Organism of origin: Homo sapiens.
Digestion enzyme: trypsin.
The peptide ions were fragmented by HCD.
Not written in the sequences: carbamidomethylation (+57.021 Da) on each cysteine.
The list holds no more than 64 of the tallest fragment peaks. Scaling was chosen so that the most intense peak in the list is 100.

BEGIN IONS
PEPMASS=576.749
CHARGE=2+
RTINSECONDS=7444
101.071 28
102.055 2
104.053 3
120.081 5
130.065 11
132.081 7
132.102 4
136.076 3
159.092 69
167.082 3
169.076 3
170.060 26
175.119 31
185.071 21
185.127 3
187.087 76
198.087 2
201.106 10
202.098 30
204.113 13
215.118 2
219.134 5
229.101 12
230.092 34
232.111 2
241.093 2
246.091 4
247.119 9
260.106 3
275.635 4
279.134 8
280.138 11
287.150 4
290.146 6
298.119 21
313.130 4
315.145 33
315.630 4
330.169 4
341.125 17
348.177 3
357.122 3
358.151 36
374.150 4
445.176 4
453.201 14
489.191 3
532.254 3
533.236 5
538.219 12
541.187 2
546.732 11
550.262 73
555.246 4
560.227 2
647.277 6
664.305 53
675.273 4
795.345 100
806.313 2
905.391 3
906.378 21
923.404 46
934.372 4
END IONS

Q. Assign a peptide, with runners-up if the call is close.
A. [+43.0058]-WQMNPYDR
Confidence: 99%
Other contenders: n/a

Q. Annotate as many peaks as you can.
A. 175.12 y1, 290.15 y2, 550.26 y4, 275.64 y4²⁺, 664.31 y5, 795.35 y6, 923.40 y7, 230.09 b1, 358.15 b2, 489.19 b3, 532.25 y4-H2O, 533.24 y4-NH3, 647.28 y5-NH3, 905.39 y7-H2O, 906.38 y7-NH3, 341.13 b2-NH3, 202.10 a1, 232.11 internal QM-CO, 246.09 internal MN, 260.11 internal QM, 374.15 internal QMN, 101.07 Q immonium, 104.05 M immonium, 136.08 Y immonium, 159.09 W immonium

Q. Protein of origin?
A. ATP-dependent RNA helicase DDX1 (DDX1, Q92499), residues 91 to 98.

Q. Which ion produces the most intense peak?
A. The ion observed at m/z 795.345 is y6. It represents the last 6 residues (MNPYDR), charge 1+.

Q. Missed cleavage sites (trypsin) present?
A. Count: 0.

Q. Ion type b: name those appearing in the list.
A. b1, b2 and b3.